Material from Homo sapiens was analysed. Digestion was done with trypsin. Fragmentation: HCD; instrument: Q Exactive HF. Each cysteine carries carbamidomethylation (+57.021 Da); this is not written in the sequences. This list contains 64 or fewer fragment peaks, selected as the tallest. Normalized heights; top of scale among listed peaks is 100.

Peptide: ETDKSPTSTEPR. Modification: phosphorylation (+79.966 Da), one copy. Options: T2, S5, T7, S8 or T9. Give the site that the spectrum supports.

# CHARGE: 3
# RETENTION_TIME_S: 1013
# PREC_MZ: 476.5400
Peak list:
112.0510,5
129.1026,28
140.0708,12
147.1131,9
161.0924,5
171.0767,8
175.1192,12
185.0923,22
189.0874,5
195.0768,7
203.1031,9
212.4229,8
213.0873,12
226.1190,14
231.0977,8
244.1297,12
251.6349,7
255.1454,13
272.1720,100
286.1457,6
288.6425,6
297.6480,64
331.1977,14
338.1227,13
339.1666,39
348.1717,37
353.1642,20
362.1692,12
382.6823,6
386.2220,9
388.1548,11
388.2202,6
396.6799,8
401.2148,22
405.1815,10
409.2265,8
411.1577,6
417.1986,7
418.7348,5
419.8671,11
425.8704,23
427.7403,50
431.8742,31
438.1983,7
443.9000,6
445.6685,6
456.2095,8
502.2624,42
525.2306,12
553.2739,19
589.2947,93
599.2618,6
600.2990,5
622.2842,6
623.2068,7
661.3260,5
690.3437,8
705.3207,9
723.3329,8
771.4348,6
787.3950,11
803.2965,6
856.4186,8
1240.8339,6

Localized to S5: ETDKS[Phospho]PTSTEPR. There is a fit between y6 at 690.3437 and y7 at 787.3950 and S5, and none between y6 at 690.3437 and y7 at 787.3950 and T7. Take b2 at 231.0977 and y10++ at 599.2618: this evidence fits S5 and not T2. y5 at 589.2947, y6 at 690.3437 and y7 at 787.3950 can be explained by S5 but not by S8.

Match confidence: confident, 98%
Assigned peaks: y1 = 175.1192, a2 = 203.1031, b2-H2O = 213.0873, b2 = 231.0977, y4++ = 251.6349, y2-NH3 = 255.1454, y2 = 272.1720, y5-H2O++ = 286.1457, y3 = 401.2148, b7-H2O++ = 411.1577, b4-H2O = 456.2095, y4 = 502.2624, y5 = 589.2947, y10++ = 599.2618, b5-H2O = 623.2068, y6 = 690.3437, y7 = 787.3950, y8-H3PO4 = 856.4186